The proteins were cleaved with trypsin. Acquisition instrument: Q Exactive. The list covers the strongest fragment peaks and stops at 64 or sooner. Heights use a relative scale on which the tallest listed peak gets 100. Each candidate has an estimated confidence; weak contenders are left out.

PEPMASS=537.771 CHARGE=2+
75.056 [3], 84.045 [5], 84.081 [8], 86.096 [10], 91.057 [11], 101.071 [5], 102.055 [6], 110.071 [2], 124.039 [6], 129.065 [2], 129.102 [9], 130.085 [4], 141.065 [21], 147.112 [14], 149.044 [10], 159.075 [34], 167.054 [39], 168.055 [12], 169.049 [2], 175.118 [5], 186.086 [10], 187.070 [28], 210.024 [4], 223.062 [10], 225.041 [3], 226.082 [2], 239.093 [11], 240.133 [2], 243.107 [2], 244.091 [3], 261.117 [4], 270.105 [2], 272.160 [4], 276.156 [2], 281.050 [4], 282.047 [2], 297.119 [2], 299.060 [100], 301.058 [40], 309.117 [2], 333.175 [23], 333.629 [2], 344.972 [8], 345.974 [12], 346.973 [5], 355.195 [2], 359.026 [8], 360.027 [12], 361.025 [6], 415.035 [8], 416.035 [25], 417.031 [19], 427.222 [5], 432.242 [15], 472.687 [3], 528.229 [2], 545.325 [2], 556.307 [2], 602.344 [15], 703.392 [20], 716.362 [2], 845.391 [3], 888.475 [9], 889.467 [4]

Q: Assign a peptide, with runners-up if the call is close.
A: GEGQTGIVGEK, 0.99

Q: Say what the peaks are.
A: 84.045 (imm(E-H2O)), 84.081 (imm(K-NH3)), 86.096 (imm(L/I)), 101.071 (imm(Q)), 102.055 (imm(E)), 129.102 (y1-H2O), 130.085 (y1-NH3), 147.112 (y1), 159.075 (a2), 187.070 (b2), 226.082 (b3-H2O), 244.091 (b3), 272.160 (int TGI), 276.156 (y2), 333.175 (y3), 432.242 (y4), 545.325 (y5), 602.344 (y6), 703.392 (y7), 888.475 (y9)

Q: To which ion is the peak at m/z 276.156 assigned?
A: m/z: 276.156 | Ion: y2 | Description: the last 2 residues (EK), charge 1+

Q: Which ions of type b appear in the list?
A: b2 and b3.